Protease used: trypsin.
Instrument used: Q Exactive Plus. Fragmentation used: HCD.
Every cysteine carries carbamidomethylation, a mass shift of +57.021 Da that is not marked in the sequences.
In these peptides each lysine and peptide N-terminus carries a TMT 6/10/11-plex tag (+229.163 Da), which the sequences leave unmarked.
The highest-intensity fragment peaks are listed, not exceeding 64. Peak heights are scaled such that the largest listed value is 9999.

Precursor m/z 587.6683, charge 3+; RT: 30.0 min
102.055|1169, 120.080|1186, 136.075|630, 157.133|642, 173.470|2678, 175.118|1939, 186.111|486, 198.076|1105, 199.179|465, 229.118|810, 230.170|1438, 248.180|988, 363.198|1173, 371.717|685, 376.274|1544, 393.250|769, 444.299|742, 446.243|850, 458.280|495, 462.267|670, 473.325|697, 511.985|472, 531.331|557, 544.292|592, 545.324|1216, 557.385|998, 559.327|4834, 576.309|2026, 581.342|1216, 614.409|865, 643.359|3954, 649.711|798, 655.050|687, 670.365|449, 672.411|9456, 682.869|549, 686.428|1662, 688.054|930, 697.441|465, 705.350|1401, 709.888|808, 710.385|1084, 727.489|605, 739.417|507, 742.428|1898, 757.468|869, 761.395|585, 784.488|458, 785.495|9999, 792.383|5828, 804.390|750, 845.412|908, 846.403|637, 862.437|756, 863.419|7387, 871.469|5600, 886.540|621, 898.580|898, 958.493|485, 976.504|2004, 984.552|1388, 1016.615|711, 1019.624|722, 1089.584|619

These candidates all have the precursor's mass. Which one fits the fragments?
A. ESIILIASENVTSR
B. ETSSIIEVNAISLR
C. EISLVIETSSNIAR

Option A. Number of matched b and y ions: 14 for A, 1 for B and 4 for C.

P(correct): 0.99
Peaks accounted for: 102.055 immonium E, 175.118 y1, 230.170 cleaved tag, 363.198 y3, 446.243 b2, 462.267 y4, 531.331 a3, 559.327 b3, 576.309 y5, 672.411 b4, 705.350 y6, 785.495 b5, 792.383 y7, 845.412 y8-H2O, 863.419 y8, 898.580 b6, 958.493 y9-H2O, 976.504 y9, 1089.584 y10